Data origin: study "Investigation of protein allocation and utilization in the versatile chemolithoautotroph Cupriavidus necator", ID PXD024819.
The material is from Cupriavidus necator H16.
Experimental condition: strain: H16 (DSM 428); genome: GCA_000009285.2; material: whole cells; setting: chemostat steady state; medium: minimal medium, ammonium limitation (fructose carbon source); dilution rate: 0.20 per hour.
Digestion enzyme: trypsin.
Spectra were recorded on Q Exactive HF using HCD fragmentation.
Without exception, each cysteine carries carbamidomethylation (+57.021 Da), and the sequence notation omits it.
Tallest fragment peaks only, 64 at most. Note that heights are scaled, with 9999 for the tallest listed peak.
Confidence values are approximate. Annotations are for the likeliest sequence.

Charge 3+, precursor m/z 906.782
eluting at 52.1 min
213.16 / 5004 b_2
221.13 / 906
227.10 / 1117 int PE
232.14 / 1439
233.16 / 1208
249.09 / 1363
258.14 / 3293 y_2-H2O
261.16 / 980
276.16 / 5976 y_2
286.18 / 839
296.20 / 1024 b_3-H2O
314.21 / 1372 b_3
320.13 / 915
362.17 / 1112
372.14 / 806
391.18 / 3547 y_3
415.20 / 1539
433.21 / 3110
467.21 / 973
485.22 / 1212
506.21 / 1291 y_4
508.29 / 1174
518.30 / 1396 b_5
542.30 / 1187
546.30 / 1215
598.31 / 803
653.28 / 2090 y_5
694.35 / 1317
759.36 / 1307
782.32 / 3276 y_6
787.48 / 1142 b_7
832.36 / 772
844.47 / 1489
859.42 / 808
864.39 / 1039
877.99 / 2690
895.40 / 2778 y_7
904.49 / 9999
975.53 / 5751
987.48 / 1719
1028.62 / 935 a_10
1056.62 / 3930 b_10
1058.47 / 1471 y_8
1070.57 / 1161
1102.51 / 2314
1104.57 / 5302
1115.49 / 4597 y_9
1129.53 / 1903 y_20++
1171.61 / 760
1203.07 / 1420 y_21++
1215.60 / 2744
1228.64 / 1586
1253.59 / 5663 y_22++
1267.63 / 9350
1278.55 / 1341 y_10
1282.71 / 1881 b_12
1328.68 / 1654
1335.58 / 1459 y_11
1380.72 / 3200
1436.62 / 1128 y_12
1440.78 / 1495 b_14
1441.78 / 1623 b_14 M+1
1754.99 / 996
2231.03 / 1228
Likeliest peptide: IVTFGIRPTAPETGYGYIEFDN(+0.98)EK [confident, 99%]
Modified residues: deamidation on N22
Formula: C125H184N28O40
Calculated mass: 2717.3225 Da
Bond coverage: 17 of 23
Protein: mannose-1-phosphate guanylyltransferase (manC2, Q0K7P0)
Protein positions: 143-166